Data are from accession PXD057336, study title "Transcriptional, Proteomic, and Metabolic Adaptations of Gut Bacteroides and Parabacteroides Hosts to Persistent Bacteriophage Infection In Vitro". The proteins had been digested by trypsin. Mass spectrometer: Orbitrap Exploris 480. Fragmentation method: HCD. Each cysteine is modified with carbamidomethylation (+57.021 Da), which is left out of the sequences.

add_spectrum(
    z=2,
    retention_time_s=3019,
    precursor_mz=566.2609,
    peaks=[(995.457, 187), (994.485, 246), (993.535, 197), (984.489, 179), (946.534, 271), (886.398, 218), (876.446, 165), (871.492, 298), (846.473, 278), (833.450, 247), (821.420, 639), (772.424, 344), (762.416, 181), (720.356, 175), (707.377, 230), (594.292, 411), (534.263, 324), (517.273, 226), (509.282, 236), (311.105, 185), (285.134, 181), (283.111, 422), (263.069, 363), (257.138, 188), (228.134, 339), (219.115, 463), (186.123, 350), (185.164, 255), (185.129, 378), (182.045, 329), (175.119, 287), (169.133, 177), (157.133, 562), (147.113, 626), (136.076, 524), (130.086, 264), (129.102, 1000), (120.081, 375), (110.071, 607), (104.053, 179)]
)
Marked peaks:
y1-H2O	129.102
y7	821.420
y1	147.113
immonium Y	136.076
a2	283.111
y5	594.292
precursor-CH4SO^2+	534.263
y1-NH3	130.086
y6	707.377
b2	311.105
y8	984.489
immonium M	104.053
Candidates, best first:
- M(+15.99)YNISCSLK [99%]
Mods: oxidation on M1
Formula: C47H78N12O16S2
Mass error: -2.4 ppm
Share of listed intensity explained: 38%
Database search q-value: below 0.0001
Taxon: Bacteroides intestinalis
Precursor neutral mass: 1130.507 Da